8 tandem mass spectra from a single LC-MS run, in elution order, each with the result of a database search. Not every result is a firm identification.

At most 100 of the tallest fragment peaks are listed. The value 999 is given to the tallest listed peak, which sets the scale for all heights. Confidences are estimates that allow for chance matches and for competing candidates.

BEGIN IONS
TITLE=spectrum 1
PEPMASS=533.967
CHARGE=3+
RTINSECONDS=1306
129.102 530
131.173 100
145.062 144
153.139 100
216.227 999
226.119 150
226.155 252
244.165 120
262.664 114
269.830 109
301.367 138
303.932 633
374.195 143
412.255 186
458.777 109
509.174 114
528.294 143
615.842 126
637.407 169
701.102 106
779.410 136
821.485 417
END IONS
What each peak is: 244.165 is y2 +PK, 412.255 is y4 +PA, 637.407 is y6 +PK, 821.485 is y8 +PS, 615.842 is y12(2+), 145.062 is b2 +GS, 779.410 is b8, 129.102 is y1-H2O, 226.155 is y2-H2O, 528.294 is precursor-NH3(3+)
Candidate sequences:
* GSPKPSPQPSPKPAPK (confidence 0.90)
Chemical formula: C72H118N20O21; Matched intensity: 44%

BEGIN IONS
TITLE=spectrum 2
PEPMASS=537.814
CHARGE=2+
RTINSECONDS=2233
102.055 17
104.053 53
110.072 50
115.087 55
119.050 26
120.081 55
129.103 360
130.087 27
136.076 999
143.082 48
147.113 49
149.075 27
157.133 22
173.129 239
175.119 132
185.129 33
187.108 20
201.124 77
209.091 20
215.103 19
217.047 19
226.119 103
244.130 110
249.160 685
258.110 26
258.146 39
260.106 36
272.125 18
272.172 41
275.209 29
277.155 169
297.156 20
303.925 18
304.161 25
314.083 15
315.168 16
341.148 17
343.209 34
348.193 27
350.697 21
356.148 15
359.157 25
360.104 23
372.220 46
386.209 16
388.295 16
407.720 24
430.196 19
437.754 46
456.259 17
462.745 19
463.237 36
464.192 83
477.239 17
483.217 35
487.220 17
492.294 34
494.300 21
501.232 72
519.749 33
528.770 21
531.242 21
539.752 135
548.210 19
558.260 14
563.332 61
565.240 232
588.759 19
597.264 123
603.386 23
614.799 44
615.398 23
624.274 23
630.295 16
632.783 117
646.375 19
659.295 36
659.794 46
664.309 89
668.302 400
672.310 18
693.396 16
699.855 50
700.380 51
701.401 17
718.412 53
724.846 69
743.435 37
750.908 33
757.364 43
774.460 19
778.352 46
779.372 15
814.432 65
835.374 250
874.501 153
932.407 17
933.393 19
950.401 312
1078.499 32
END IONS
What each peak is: 147.113 is y1 +K, 275.209 is y2 +K, 388.295 is y3 +I, 603.386 is y5 +SQ, 718.412 is y6 +D, 874.501 is y8 +GV, 437.754 is y8(2+), 494.300 is y9(2+) +L, 201.124 is b2 +SL, 258.146 is b3 +G, 129.103 is y1-H2O, 130.087 is y1-NH3, 173.129 is a2
Candidate sequences:
* SLGVDSQIKK (confidence 0.90)
Chemical formula: C46H83N13O16; Matched intensity: 16%
Probable co-eluting peptide: YLAADKDGNVTC[Carbamidomethyl]ER (3+, m/z 537.92): 175.119 is y1, 277.155 is b2, 304.161 is y2, 348.193 is b3, 464.192 is y3, 565.240 is y4, 664.309 is y5, 778.352 is y6, 835.374 is y7, 950.401 is y8, 1078.499 is y9

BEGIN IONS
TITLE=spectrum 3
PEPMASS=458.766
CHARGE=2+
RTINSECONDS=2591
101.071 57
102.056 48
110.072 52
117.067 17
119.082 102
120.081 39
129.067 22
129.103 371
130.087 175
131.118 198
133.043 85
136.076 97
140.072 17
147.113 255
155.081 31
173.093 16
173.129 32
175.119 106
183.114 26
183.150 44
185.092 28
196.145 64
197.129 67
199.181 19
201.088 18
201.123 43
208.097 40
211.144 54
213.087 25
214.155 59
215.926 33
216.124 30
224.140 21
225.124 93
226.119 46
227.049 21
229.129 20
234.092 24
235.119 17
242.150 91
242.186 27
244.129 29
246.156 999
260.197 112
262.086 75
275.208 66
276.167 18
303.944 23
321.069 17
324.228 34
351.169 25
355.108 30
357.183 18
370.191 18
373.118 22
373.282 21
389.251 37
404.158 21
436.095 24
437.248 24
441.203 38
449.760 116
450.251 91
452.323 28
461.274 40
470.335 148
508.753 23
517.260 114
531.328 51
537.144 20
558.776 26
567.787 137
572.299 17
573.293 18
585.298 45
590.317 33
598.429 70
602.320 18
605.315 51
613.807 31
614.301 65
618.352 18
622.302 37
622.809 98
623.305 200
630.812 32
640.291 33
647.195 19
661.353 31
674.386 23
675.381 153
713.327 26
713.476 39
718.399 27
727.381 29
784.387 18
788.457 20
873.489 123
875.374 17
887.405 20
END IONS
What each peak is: 175.119 is y1 +R, 276.167 is y2 +T, 389.251 is y3 +L, 531.328 is y5 +AA, 618.352 is y6 +S, 675.381 is y7 +G, 788.457 is y8 +L, 242.150 is b2 +QL, 224.140 is b2-H2O, 225.124 is b2-NH3, 101.071 is a1, 214.155 is a2, 449.760 is precursor-H2O(2+), 450.251 is precursor-NH3(2+)
Candidate sequences:
* QLGSAALTR (confidence 0.85)
Chemical formula: C38H69N13O13; Matched intensity: 15%
Probable co-eluting peptide: LQTC[Carbamidomethyl]C[Carbamidomethyl]DKPLLK (3+, m/z 459.24): 147.113 is y1, 260.197 is y2, 373.282 is y3, 470.335 is y4, 598.429 is y5, 873.489 is y7

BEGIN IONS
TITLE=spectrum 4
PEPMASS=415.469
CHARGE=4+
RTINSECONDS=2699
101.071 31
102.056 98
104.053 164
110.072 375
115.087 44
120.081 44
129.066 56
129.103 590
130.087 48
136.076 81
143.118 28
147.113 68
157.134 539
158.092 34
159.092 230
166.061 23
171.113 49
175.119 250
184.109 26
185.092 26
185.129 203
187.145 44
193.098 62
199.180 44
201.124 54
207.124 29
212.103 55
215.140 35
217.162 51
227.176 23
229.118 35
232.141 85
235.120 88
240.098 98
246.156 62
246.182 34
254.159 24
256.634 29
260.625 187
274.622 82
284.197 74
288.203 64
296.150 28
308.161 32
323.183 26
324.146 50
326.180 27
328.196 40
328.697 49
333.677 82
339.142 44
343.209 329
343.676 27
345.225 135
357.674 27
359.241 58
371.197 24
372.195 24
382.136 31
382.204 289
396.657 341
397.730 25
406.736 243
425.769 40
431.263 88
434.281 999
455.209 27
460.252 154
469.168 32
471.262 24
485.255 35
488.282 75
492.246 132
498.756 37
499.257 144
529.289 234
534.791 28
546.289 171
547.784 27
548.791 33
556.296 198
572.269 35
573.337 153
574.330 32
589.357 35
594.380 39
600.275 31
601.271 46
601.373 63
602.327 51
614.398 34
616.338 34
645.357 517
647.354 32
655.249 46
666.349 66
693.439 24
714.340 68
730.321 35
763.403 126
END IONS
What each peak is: 175.119 is y1 +R, 345.225 is y3 +AV, 614.398 is y6 +VVA, 434.281 is y8(2+) +PR, 328.196 is y9(3+) +D, 324.146 is b2 +HW, 274.622 is b4(2+) +SH, 339.142 is b5(2+) +E, 396.657 is b6(2+) +D, 158.092 is y1-NH3, 425.769 is y8-NH3(2+), 296.150 is a2, 382.136 is int. HED, 469.168 is int. SHED, 102.056 is Imm-E, 110.072 is Imm-H, 159.092 is Imm-W
Candidate sequences:
* HWSHEDPRVVAAVR (confidence 0.99)
Chemical formula: C73H111N25O20; Matched intensity: 28%
Probable co-eluting peptide: MKGYPHWPAR (3+, m/z 414.88): 246.156 is y2, 343.209 is y3, 529.289 is y4, 666.349 is y5, 714.340 is b6, 763.403 is y6

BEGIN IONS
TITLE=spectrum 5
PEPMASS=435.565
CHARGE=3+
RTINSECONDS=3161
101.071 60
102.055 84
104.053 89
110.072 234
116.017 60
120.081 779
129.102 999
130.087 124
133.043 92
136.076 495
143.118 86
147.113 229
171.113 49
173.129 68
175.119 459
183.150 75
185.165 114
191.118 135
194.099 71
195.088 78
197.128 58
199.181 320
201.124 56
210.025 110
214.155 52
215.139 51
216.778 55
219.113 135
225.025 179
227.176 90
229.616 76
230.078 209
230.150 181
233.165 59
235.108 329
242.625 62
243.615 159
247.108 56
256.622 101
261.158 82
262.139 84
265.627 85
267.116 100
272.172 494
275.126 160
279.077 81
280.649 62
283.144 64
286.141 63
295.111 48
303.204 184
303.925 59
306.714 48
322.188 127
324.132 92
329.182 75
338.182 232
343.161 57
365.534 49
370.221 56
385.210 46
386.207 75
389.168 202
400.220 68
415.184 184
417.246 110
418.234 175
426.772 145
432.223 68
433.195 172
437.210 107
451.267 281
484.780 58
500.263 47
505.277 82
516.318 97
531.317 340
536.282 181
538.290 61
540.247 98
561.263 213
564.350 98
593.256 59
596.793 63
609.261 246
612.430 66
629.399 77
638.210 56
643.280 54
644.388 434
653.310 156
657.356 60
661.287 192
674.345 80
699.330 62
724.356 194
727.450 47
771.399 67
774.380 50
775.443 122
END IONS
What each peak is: 147.113 is y1 +K, 303.204 is y3 +GV, 418.234 is y4 +D, 531.317 is y5 +L, 644.388 is y6 +L, 775.443 is y7 +M, 275.126 is b2 +HH, 433.195 is b4 +GT, 265.627 is b5(2+) +P, 661.287 is b6 +M, 774.380 is b7 +L, 129.102 is y1-H2O, 130.087 is y1-NH3, 400.220 is y4-H2O, 415.184 is b4-H2O, 256.622 is b5-H2O(2+), 643.280 is b6-H2O, 286.141 is int. LDG, 385.210 is int. LDGV, 104.053 is Imm-M, 110.072 is Imm-H
Candidate sequences:
* HHGTPMLLDGVK (confidence 0.99)
Chemical formula: C57H93N17O16S; Matched intensity: 29%

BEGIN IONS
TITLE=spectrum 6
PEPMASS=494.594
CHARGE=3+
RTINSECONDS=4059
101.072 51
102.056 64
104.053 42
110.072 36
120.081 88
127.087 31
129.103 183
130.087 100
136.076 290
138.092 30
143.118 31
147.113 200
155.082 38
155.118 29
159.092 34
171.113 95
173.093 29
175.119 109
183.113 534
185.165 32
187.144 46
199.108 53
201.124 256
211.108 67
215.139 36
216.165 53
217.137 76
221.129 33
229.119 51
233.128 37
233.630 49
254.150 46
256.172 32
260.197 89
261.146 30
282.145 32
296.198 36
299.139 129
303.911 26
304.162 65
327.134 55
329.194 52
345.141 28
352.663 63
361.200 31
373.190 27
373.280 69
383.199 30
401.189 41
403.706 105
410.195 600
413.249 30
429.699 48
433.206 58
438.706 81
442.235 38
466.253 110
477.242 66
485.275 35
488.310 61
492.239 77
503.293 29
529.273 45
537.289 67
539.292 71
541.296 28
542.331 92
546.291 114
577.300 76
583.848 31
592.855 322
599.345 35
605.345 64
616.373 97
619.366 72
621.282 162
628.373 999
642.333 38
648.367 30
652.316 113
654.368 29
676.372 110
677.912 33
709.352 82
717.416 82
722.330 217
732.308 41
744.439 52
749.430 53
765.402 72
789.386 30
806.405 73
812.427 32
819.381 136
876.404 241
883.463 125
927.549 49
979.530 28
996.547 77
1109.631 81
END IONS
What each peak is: 175.119 is y1 +R, 304.162 is y2 +E, 433.206 is y3 +E, 546.291 is y4 +I, 709.352 is y5 +Y, 806.405 is y6 +P, 403.706 is y6(2+), 577.300 is b5, 676.372 is b6 +V, 789.386 is y6-NH3, 102.056 is Imm-E, 136.076 is Imm-Y
Candidate sequences:
* KLYGDVPYIEER (confidence 0.90)
Chemical formula: C68H104N16O21; Matched intensity: 13%
Probable co-eluting peptide: EVATRPLTQDLLK (3+, m/z 495.29): 147.113 is y1, 229.119 is b2, 260.197 is y2, 373.280 is y3, 488.310 is y4, 717.416 is y6, 927.549 is y8, 996.547 is b9

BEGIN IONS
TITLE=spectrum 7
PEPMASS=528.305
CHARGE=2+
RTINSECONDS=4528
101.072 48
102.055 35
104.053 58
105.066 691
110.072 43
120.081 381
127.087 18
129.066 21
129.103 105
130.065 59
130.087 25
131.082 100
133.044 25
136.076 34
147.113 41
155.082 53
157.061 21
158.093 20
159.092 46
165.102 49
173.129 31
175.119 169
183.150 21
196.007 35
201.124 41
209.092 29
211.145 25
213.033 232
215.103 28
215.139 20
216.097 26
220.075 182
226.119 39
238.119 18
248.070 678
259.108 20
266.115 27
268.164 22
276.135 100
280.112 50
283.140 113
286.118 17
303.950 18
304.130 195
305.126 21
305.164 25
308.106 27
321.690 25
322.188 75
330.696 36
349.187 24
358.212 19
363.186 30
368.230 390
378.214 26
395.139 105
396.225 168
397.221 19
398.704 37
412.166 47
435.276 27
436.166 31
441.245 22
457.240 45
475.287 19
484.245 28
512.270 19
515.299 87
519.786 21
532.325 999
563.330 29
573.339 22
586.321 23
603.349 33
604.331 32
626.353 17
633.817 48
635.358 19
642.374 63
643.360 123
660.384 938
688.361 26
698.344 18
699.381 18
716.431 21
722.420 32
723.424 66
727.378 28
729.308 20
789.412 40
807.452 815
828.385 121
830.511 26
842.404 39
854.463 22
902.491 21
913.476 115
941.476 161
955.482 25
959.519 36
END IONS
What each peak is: 175.119 is y1 +R, 660.384 is y5, 330.696 is y5(2+), 283.140 is b3 +NAP, 396.225 is b4 +L, 441.245 is b8(2+), 642.374 is y5-H2O, 643.360 is y5-NH3, 321.690 is y5-H2O(2+), 266.115 is b3-NH3, 378.214 is b4-H2O, 158.093 is a2, 368.230 is a4, 519.786 is precursor-NH3(2+), 102.055 is Imm-E
Candidate sequences:
* NAPLEIRSR (confidence 0.60)
Probable co-eluting peptide: SC[Carbamidomethyl]FQPLFR (2+, m/z 527.76): 248.070 is b2, 322.188 is y2, 395.139 is b3, 435.276 is y3, 532.325 is y4, 807.452 is y6

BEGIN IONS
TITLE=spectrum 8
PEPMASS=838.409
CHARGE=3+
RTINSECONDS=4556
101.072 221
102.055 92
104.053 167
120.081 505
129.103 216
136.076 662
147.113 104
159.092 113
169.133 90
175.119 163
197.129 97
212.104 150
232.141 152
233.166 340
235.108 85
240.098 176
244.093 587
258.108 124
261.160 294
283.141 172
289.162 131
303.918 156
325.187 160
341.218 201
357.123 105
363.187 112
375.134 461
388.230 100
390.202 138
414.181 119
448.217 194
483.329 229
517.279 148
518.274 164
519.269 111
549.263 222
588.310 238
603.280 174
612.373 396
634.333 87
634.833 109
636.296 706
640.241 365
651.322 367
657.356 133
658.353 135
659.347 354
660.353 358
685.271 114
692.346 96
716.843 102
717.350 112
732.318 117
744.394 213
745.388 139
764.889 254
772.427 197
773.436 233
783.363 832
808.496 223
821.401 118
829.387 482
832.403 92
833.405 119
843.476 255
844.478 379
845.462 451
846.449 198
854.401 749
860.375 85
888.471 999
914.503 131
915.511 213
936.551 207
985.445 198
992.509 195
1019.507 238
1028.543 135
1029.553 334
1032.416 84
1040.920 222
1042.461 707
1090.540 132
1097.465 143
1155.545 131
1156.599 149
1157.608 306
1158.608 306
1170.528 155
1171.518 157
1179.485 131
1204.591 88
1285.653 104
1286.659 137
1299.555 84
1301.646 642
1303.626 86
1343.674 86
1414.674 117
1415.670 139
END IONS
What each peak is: 175.119 is y1 +R, 232.141 is y2 +G, 448.217 is y4 +SE, 549.263 is y5 +T, 636.296 is y6 +S, 783.363 is y7 +F, 854.401 is y8 +A, 985.445 is y9 +M, 1042.461 is y10 +G, 1170.528 is y11 +Q, 1299.555 is y12 +E, 483.329 is b4, 612.373 is b5 +E, 808.496 is b7 +PV, 936.551 is b8 +Q, 1343.674 is b11 +YDE, 764.889 is b13(2+) +QG, 120.081 is b2-H2O(2+), 233.166 is b4-H2O(2+), 821.401 is b14-H2O(2+), 832.403 is precursor-H2O(3+), 325.187 is int. PVQ, 603.280 is int. PVQYD, 732.318 is int. PVQYDE, 101.072 is Imm-Q, 102.055 is Imm-E, 104.053 is Imm-M, 136.076 is Imm-Y
Candidate sequences:
* KQLIEPVQYDEQGMAFSTSEGR (confidence 0.99)
Chemical formula: C108H169N29O38S; Matched intensity: 36%
Probable co-eluting peptide: FLEQQNAALAAEVNR (2+, m/z 837.43): 261.160 is b2, 289.162 is y2, 388.230 is y3, 390.202 is b3, 588.310 is y5, 659.347 is y6, 772.427 is y7, 914.503 is y9, 1028.543 is y10

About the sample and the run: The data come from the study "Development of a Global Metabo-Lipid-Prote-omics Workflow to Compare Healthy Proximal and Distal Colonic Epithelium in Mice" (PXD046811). The sample comes from Mus musculus. The sample: genotype: wild type; health: healthy. Peptides were produced with trypsin as the protease. MS2 spectra: HCD, acquired on Q Exactive HF-X.